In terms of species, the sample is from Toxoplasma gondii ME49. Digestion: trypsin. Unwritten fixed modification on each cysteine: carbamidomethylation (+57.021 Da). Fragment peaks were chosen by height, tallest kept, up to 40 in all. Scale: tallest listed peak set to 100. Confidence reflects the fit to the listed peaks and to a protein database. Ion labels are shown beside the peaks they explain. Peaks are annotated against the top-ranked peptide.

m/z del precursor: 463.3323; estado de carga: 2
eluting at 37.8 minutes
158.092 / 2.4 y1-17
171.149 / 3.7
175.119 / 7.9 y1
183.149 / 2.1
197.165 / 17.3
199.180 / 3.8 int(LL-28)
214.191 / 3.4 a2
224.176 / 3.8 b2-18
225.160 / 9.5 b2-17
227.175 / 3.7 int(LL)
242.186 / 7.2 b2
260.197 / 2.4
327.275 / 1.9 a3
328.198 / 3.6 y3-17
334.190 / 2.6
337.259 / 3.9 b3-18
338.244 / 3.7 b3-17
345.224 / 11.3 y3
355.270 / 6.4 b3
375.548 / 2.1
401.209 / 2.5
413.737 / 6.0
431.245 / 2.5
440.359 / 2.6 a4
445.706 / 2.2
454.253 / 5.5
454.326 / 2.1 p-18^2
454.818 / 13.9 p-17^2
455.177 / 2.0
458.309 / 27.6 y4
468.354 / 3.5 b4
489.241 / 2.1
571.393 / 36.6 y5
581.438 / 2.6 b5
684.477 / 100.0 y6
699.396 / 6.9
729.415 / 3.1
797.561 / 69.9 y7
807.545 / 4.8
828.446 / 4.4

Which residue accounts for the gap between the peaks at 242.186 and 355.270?
The step is 113.084; leucine or isoleucine (L/I) has residue mass 113.084 and matches it.

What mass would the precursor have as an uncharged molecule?
Mass (neutral) 924.650 Da, computed as (m/z − 1.00728) × 2.

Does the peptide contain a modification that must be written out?
None to report.

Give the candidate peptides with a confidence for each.
KLLLIAVR (99%)

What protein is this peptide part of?
Uncharacterized protein (TGME49_285250, A0A125YR93), residues 593 to 600.

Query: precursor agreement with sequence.
By calculation the m/z is 463.3315, which means an error of +1.8 ppm.